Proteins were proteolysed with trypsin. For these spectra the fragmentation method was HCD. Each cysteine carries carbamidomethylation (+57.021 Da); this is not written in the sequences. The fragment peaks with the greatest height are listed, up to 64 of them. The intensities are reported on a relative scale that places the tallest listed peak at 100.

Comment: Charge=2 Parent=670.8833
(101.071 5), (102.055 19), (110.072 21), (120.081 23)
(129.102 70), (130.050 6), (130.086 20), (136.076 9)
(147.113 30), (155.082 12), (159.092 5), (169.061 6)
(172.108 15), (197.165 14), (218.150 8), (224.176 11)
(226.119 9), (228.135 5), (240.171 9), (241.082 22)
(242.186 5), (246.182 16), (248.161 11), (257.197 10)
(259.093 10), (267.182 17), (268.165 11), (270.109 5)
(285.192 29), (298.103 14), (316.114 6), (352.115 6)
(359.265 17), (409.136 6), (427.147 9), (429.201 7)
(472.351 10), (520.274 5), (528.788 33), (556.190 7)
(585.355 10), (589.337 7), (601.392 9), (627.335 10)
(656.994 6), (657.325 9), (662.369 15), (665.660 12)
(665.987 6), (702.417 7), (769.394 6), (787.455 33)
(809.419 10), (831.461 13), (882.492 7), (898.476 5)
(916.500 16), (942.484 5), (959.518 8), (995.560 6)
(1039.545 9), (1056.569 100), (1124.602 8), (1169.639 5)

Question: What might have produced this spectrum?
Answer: (+43.01)-KIPQELNNITK
Confidence: almost certain

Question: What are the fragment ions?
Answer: 101.07 [imm. Q], 102.06 [imm. E], 129.10 [y1-H2O+], 130.09 [y1-NH3+], 147.11 [y1+], 172.11 [b1+], 226.12 [int(PQ)], 228.14 [int(LN)], 248.16 [y2+], 257.20 [a2+], 267.18 [b2-H2O+], 268.17 [b2-NH3+], 285.19 [b2+], 520.27 [y9-NH3++], 528.79 [y9++], 589.34 [y5+], 662.37 [p-NH3++], 702.42 [y6+], 831.46 [y7+], 942.48 [y8-NH3+], 959.52 [y8+], 1039.55 [y9-NH3+], 1056.57 [y9+]

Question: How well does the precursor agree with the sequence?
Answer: That is an error of +4.5 ppm, since the calculated m/z is 670.8803.

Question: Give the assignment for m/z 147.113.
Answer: m/z 147.113 is due to y1+, that is, the last residue (K), charge 1+.

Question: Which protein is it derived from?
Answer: RNA-binding protein 27 (RBM27, Q9P2N5), residues 606 to 616.

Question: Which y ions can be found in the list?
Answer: y1, y2, y5, y6, y7, y8 and y9.